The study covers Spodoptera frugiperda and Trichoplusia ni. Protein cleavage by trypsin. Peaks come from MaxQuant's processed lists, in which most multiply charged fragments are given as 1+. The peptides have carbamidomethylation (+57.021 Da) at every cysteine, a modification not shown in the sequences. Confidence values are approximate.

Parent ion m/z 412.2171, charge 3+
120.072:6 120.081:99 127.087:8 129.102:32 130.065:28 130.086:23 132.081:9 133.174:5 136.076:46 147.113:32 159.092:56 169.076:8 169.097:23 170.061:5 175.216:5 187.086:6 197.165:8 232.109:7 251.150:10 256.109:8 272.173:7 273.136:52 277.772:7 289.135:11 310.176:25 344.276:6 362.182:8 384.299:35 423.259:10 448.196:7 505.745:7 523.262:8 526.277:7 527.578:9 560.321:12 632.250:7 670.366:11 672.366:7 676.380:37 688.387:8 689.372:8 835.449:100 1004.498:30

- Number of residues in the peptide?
  A total of 9 residues.

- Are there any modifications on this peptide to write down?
  No, there is none to report.

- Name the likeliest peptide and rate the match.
  VNWFQHLYK, 99%

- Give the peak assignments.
  y1 at 147.113 | y2 at 310.176 | y3 at 423.259 | y4 at 560.321 | y5 at 688.387 | y6 at 835.449 | y1-H2O at 129.102 | y1-NH3 at 130.086 | y7-NH3 at 1004.498 | internal HL at 251.150 | internal NWF at 448.196 | internal FQHL at 526.277 | immonium F at 120.081 | immonium Y at 136.076 | immonium W at 159.092

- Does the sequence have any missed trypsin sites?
  There are none.